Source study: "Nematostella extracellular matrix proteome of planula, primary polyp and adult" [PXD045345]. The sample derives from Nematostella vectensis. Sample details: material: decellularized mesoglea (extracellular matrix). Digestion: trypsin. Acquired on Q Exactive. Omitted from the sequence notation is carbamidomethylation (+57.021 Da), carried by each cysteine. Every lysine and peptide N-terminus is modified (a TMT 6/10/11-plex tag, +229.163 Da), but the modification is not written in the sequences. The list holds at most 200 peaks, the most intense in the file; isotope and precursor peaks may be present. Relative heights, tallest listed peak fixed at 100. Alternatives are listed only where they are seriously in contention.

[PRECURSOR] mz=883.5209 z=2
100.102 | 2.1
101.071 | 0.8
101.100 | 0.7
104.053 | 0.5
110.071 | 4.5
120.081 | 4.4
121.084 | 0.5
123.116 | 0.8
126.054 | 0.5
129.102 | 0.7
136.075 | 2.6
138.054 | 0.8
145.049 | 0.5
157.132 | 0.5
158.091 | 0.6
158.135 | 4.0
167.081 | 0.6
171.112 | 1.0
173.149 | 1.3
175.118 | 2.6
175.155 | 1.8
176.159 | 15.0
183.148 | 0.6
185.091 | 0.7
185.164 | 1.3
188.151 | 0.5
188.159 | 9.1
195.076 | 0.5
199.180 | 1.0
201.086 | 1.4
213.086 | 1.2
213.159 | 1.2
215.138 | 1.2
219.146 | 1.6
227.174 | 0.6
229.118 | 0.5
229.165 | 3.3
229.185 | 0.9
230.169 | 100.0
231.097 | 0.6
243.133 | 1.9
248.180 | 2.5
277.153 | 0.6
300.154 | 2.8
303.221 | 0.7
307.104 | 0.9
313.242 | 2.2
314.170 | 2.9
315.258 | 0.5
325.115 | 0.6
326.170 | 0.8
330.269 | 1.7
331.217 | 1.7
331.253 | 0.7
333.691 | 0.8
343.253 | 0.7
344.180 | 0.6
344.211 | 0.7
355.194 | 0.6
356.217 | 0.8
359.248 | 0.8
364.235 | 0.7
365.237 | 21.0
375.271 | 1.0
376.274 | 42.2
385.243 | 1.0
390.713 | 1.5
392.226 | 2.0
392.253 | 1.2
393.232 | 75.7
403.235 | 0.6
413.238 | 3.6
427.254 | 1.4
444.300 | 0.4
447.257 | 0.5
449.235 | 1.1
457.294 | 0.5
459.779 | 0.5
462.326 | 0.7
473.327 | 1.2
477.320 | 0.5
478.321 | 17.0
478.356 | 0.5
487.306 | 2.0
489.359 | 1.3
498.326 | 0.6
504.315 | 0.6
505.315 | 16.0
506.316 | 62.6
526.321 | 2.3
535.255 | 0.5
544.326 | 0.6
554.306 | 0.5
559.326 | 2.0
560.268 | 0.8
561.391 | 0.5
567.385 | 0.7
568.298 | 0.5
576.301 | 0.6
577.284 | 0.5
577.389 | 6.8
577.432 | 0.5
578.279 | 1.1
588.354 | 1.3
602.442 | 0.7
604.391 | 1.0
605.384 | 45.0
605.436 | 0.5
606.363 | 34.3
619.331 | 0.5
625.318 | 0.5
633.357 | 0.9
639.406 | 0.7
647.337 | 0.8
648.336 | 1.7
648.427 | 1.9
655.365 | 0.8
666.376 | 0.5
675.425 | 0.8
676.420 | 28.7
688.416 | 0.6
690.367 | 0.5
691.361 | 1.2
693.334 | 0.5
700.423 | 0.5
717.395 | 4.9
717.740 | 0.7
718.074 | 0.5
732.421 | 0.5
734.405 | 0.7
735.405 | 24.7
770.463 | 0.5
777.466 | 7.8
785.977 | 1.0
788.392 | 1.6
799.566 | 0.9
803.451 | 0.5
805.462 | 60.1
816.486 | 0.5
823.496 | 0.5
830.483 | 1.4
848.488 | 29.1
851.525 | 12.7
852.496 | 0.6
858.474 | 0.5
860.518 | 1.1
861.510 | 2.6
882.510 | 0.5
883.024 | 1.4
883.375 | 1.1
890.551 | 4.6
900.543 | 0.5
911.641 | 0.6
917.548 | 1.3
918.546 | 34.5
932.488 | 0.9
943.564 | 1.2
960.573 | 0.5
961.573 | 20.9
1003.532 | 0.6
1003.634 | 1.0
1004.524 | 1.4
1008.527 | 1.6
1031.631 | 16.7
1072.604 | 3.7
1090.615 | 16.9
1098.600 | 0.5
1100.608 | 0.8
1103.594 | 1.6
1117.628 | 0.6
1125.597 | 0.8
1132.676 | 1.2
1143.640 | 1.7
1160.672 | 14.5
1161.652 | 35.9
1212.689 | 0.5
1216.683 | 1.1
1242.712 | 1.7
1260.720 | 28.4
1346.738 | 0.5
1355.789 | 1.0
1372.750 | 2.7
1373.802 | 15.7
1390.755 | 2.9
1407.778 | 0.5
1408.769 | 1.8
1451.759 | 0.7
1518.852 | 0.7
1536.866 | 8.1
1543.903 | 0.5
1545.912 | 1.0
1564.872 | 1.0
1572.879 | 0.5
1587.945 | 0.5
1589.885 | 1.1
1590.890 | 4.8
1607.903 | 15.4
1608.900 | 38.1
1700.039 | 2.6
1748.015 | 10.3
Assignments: 376.274 -> y1 | 505.315 -> y2 | 606.363 -> y3 | 735.405 -> y4 | 848.488 -> y5 | 961.573 -> y6 | 1090.615 -> y7 | 1161.652 -> y8 | 1260.720 -> y9 | 1373.802 -> y10 | 393.232 -> b1 | 506.316 -> b2 | 605.384 -> b3 | 676.420 -> b4 | 805.462 -> b5 | 918.546 -> b6 | 1031.631 -> b7 | 1160.672 -> b8 | 1390.755 -> b10 | 359.248 -> y1-NH3 | 487.306 -> y2-H2O | 588.354 -> y3-H2O | 717.395 -> y4-H2O | 830.483 -> y5-H2O | 943.564 -> y6-H2O | 1072.604 -> y7-H2O | 1143.640 -> y8-H2O | 1242.712 -> y9-H2O | 1355.789 -> y10-H2O | 900.543 -> b6-H2O | 1372.750 -> b10-H2O | 365.237 -> a1 | 478.321 -> a2 | 577.389 -> a3 | 648.427 -> a4 | 777.466 -> a5 | 890.551 -> a6 | 1003.634 -> a7 | 1132.676 -> a8 | 171.112 -> int VA | 185.164 -> int IV-CO | 199.180 -> int II-CO | 201.086 -> int AE | 213.086 -> int ET-H2O | 213.159 -> int IV | 215.138 -> int EI-CO | 227.174 -> int II | 231.097 -> int ET | 243.133 -> int EI | 300.154 -> int VAE | 314.170 -> int AEI | 326.170 -> int IET-H2O | 344.180 -> int IET | 356.217 -> int EII | 413.238 -> int IVAE | 427.254 -> int AEII | 136.075 -> Y immonium | 230.169 -> cleaved tag
First choice: YIVAEIIETEK (prob. 99%)
Modified residues: only the fixed ones | Elemental formula: C76[13C]8H138N14[15N]2O24 | Precursor mass error: -0.4 ppm | Explained intensity: 77% | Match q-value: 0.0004 | Residues the ladder does not order: none